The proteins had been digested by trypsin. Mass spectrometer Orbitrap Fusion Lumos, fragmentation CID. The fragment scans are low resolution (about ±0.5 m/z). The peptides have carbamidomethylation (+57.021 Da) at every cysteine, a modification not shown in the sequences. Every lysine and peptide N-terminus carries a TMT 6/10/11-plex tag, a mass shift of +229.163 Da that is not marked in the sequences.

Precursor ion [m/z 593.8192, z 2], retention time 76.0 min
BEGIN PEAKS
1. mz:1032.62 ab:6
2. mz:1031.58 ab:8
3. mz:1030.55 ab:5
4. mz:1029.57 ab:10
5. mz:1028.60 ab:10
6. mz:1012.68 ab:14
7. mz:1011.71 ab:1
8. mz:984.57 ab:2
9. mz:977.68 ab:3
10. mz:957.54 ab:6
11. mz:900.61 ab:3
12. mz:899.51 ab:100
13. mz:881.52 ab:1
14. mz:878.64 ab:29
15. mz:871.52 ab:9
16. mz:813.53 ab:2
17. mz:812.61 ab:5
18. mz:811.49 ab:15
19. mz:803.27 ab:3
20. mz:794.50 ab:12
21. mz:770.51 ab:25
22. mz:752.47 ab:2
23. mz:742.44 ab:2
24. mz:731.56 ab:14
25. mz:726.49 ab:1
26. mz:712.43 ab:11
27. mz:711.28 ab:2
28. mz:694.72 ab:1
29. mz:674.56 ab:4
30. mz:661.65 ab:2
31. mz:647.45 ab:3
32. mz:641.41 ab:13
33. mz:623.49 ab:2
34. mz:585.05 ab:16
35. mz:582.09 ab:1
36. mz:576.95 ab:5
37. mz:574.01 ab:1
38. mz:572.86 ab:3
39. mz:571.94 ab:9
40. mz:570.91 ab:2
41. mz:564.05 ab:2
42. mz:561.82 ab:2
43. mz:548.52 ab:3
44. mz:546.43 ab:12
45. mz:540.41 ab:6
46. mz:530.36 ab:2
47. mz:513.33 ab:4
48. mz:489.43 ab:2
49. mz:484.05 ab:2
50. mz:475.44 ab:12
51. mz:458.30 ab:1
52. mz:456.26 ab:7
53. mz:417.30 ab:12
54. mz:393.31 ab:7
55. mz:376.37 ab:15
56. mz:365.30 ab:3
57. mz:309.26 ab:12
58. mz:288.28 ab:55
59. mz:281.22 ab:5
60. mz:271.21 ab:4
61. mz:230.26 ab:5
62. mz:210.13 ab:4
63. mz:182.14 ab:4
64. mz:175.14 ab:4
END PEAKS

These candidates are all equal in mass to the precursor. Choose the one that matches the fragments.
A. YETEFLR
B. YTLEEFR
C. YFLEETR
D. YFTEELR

YFTEELR, listed as D.

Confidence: 0.99
Annotation: 175.14 = y1, 271.21 = y2-NH3, 288.28 = y2, 365.30 = a1, 393.31 = b1, 417.30 = y3, 540.41 = b2, 546.43 = y4, 585.05 = precursor-H2O++, 641.41 = b3, 647.45 = y5, 742.44 = a4, 752.47 = b4-H2O, 770.51 = b4, 794.50 = y6, 871.52 = a5, 881.52 = b5-H2O, 899.51 = b5, 900.61 = b5 isotope, 1012.68 = b6